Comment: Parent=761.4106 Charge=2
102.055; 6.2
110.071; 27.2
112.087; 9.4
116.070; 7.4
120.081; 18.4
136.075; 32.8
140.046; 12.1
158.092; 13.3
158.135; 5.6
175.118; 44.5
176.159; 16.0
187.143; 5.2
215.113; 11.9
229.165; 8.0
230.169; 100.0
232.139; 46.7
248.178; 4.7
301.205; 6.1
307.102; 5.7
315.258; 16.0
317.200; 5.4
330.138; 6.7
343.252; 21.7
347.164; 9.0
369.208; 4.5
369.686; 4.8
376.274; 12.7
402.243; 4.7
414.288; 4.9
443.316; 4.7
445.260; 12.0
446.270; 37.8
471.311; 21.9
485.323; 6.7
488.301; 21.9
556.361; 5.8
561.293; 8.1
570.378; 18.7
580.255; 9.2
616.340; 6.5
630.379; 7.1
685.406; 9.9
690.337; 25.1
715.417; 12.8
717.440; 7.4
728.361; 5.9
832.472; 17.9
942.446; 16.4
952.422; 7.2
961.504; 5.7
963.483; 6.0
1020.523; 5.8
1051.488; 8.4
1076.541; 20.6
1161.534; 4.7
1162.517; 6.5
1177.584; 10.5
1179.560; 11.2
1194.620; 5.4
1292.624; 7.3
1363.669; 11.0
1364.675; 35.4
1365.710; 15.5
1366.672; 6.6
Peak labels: y_1+ +R 175.118; y_2+ +G 232.139; y_4+ +TI 446.270; y_5+ +D 561.293; y_6+ +E 690.337; y_10+ 1179.560; b_1+ +[TMT6plex]-L 343.252; b_2+ +Q 471.311; b_3+ +V 570.378; b_4+ +F 717.440; b_5+ +D 832.472; b_7+ +ED 1076.541; b_8+ +T 1177.584; y_1-NH3+ 158.092; y_2-NH3+ 215.113; a_1+ 315.258; a_2+ 443.316; immonium E 102.055; immonium R-NH3 112.087; immonium F 120.081; intact tag 230.169
Match: [TMT6plex]-LQVFDEDTIGR
Confidence in the match: 99%
Competing matches: n/a
Modified residues: a TMT 6/10/11-plex tag on the N-terminus
Elemental formula: C64[13C]4H109N16[15N]O22
Calculated monoisotopic mass: 1520.8038 Da
Precursor mass error: +1.9 ppm
Share of listed intensity explained: 53%
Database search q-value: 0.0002
Source protein: C2 domain-containing protein (NEMVEDRAFT_v1g206051, A7S352)
Residues: 106-116
Observed mass: 1520.807 Da
Order not fixed by the main ion series: none

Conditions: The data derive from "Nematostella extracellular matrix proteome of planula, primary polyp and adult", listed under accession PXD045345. Material from Nematostella vectensis was analysed. Sample conditions: material: decellularized mesoglea (extracellular matrix). Proteolytic enzyme: trypsin. The mass spectrometer was Q Exactive.